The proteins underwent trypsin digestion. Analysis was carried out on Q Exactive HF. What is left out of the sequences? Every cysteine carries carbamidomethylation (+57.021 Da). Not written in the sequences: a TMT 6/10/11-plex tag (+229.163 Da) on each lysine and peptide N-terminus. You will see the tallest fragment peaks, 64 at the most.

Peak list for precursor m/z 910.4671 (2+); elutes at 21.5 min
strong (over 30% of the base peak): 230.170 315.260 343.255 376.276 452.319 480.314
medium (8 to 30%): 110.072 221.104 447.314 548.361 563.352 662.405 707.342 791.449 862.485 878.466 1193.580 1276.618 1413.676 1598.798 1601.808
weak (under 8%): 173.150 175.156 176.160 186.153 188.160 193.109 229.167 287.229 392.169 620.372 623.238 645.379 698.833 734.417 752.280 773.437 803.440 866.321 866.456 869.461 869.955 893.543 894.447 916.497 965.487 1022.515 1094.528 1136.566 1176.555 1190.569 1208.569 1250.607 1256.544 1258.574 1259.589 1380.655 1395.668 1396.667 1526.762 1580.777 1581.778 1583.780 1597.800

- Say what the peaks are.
  110.07 [imm(H)] | 230.17 [intact tag] | 315.26 [a1] | 343.26 [b1] | 376.28 [y1] | 447.31 [y2] | 452.32 [a2] | 480.31 [b2] | 548.36 [y3] | 563.35 [b3-CH4SO] | 620.37 [b4-CH4SO] | 645.38 [y4-NH3] | 662.41 [y4] | 734.42 [b5-CH4SO] | 773.44 [y5-H2O] | 791.45 [y5] | 862.49 [y6] | 878.47 [precursor-CH4SO++] | 894.45 [b6-CH4SO] | 965.49 [b7-CH4SO] | 1022.52 [y7] | 1094.53 [b8-CH4SO] | 1136.57 [y8] | 1176.56 [y9-NH3] | 1193.58 [y9] | 1208.57 [b9-CH4SO] | 1276.62 [y10-CH4SO] | 1380.66 [b11-CH4SO] | 1413.68 [y11-CH4SO]

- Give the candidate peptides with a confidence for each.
  - IHM(ox)GNCAENTAK - 99%

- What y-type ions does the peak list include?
  y1, y2, y3, y4, y5, y6, y7, y8 and y9.

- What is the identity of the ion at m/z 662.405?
  The peak at m/z 662.405 is the ion y4, which here means the last 4 residues (NTAK), charge 1+.

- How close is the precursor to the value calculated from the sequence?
  The calculated m/z is 910.4634, so the error is +4.1 ppm.